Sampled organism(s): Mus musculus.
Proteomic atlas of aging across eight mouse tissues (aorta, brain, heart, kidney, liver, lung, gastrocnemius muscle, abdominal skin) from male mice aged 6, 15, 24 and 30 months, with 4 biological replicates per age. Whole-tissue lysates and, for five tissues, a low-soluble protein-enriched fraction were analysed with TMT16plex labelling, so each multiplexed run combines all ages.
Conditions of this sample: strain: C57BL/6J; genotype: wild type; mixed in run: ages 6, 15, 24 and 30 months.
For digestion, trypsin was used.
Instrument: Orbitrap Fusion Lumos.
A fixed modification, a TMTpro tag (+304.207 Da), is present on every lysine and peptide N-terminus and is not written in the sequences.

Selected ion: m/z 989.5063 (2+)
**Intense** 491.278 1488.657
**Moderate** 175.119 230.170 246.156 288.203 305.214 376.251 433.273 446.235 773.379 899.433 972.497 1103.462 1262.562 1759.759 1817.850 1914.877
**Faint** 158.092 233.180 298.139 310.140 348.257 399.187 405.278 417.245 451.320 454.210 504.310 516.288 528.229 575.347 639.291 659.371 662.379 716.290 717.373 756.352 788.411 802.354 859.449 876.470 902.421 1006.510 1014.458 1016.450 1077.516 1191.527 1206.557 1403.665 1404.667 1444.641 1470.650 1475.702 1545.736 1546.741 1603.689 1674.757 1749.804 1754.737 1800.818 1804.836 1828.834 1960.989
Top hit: QAASSQEPSELEELR
Certainty: 99%
Molecular formula: C76[13C]7H137N21[15N]2O32; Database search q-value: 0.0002; Residues the ladder does not order: S5-E7, P8-S9, L11-E12
Annotation:
158.092 → y1-NH3
175.119 → y1
288.203 → y2
305.214 → whole tag
405.278 → a1
417.245 → y3
433.273 → b1
504.310 → b2
575.347 → b3
659.371 → y5
662.379 → b4
773.379 → y14^2
788.411 → y6
972.497 → y8
1006.510 → b7
1403.665 → y12
1545.736 → y14